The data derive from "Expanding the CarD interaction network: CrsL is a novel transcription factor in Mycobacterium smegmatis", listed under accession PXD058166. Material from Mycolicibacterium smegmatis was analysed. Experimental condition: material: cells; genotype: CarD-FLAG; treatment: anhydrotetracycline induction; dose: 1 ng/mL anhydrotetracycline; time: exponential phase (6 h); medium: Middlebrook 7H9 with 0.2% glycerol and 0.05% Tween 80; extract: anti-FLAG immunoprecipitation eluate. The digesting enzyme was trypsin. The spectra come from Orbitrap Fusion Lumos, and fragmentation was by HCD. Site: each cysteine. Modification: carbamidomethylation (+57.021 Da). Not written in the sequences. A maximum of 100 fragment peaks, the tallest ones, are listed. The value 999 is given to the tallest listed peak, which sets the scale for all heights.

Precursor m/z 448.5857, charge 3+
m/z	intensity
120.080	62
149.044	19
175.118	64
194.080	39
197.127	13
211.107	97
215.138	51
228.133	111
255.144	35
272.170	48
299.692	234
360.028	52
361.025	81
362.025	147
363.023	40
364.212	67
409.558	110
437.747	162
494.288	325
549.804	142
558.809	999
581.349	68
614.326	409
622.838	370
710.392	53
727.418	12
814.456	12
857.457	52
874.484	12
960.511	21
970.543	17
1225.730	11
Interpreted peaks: {"175.118": "y1", "272.170": "y2", "299.692": "y5^2+", "727.418": "y6", "364.212": "y6^2+", "874.484": "y7", "437.747": "y7^2+", "494.288": "y8^2+", "558.809": "y9^2+", "622.838": "y10^2+", "228.133": "b2", "255.144": "y2-NH3", "581.349": "y5-NH3", "710.392": "y6-NH3", "857.457": "y7-NH3", "970.543": "y8-NH3", "549.804": "y9-H2O^2+", "614.326": "y10-NH3^2+", "211.107": "b2-NH3", "197.127": "int VP", "120.080": "imm F"}
Best hit: VQELFEARVPR (99%)
Modifications: none
Molecular formula: C60H98N18O17
Intensity explained: 85%
Bonds covered: 8 of 10
Protein match: DNA-directed RNA polymerase subunit beta' (rpoC, A0QS66)
Protein's organism: Mycolicibacterium smegmatis
Residues the ladder does not order: A7-V9